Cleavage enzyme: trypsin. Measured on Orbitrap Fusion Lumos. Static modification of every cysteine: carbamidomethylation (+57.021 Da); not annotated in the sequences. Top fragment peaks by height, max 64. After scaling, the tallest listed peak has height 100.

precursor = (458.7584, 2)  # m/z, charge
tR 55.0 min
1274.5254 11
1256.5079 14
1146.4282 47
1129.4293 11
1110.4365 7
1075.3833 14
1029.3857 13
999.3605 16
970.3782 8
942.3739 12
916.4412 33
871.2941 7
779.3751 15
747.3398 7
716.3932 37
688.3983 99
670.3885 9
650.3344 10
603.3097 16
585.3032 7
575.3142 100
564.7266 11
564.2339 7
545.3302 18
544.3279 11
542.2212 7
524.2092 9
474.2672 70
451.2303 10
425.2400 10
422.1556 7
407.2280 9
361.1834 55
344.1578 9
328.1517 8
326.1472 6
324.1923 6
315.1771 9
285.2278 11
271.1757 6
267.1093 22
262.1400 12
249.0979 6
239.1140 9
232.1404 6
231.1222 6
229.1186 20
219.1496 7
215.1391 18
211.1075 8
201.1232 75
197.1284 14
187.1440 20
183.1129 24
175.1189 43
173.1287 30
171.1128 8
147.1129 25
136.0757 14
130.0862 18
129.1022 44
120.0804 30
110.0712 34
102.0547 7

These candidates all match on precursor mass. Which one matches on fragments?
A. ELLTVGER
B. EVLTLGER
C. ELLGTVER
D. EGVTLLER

B, i.e. EVLTLGER. Series b and y, matched ions: 2 for A, 6 for B, 1 for C and 1 for D.

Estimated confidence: 0.98
Peak annotations:
m/z 102.0547: a1
m/z 171.1128: internal LG
m/z 175.1189: y1
m/z 187.1440: internal LT-CO
m/z 197.1284: internal LT-H2O
m/z 201.1232: a2
m/z 211.1075: b2-H2O
m/z 215.1391: internal LT
m/z 229.1186: b2
m/z 324.1923: b3-H2O
m/z 344.1578: y3-NH3
m/z 361.1834: y3
m/z 425.2400: b4-H2O
m/z 474.2672: y4
m/z 575.3142: y5
m/z 670.3885: y6-H2O
m/z 688.3983: y6